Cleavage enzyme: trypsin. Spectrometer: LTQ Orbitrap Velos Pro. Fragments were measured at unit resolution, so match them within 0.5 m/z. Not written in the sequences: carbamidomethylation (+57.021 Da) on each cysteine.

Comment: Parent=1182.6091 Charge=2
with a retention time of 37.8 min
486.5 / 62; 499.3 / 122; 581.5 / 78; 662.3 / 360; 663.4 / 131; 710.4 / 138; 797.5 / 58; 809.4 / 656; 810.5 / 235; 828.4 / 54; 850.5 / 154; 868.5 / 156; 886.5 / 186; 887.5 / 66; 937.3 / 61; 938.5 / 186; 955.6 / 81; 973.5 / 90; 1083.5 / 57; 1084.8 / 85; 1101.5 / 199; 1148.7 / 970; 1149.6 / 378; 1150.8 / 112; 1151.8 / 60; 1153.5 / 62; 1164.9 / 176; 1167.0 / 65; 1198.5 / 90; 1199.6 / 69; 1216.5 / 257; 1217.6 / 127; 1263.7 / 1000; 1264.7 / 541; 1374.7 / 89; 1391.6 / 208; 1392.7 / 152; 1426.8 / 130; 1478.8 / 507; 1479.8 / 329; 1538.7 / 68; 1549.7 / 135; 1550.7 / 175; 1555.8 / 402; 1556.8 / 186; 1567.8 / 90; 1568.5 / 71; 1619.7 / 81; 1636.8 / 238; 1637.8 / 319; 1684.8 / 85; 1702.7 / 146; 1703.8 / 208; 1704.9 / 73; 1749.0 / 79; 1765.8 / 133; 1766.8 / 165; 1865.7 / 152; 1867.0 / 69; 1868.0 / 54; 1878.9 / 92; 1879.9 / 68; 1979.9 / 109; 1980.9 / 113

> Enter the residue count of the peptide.
The peptide has 21 residues.

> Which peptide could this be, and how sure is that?
TGTLIIESASQDPLEFYNIPR
Est. probability: 99%

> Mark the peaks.
1263.7 is y10; 1148.7 is y9; 809.4 is y6; 1264.7 is y10 13C; 1478.8 is y12; 1555.8 is b15; 1149.6 is y9 13C; 662.3 is y5; 1479.8 is y12 13C; 1216.5 is b12; 1636.8 is y14; 810.5 is y6 13C; 1391.6 is y11; 1101.5 is b11; 1556.8 is b15 13C; 886.5 is b9; 938.5 is y7; 1766.8 is y15 13C; 868.5 is b9-H2O; 1392.7 is y11 13C; 1702.7 is b16; 710.4 is b7-H2O; 1549.7 is y13; 1765.8 is y15; 663.4 is y5 13C; 1426.8 is b14; 1217.6 is b12 13C; 499.3 is y4; 1980.9 is b18 13C; 1979.9 is b18; 1878.9 is y16; 973.5 is b10; 1198.5 is b12-H2O; 1374.7 is y11-NH3; 1684.8 is b16-H2O; 955.6 is b10-H2O; 1619.7 is y14-NH3; 1749.0 is y15-NH3; 581.5 is b6-H2O; 1538.7 is b15-NH3; 1879.9 is y16 13C; 887.5 is b9 13C; 486.5 is b5; 797.5 is b8-H2O; 1083.5 is b11-H2O